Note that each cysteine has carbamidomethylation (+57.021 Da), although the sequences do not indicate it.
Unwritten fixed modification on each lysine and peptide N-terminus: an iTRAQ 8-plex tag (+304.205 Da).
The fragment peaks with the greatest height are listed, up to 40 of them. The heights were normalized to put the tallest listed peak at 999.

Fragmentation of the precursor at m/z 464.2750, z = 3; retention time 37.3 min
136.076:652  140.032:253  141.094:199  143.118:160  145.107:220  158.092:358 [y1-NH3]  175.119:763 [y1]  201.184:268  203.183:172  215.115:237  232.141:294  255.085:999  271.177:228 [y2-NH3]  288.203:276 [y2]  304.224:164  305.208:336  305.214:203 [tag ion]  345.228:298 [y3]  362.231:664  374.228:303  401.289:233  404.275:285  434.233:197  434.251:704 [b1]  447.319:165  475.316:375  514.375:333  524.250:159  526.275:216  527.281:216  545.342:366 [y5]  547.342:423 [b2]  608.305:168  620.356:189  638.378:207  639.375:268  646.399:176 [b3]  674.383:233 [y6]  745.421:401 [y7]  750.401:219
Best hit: ELVAESLGIR
Confidence: high, 99%
Molecular formula: C54[13C]7H107N16[15N]O19; Calculated mass: 1389.8134 Da; Share of listed intensity explained: 35%; Bond coverage: 8 of 9; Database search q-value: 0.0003; Protein match: Cdc42-interacting protein 4 (Trip10, Q8CJ53); Protein positions: 88-97; Organism: Mus musculus; Residues whose order the peaks leave open: S6-L7

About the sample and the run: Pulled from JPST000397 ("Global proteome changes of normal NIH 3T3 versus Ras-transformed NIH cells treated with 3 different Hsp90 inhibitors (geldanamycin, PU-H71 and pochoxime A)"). The sample under study is from Mus musculus. Sample conditions: material: cultured fibroblast cells; time: 24 h treatment; medium: DMEM with 10% fetal bovine serum; mixed in run: normal NIH-3T3 and Ras-transformed NIH-3T3 cells treated with vehicle (DMSO), geldanamycin, PU-H71 or pochoxime A. Digestion enzyme: trypsin. The data come from TripleTOF 5600.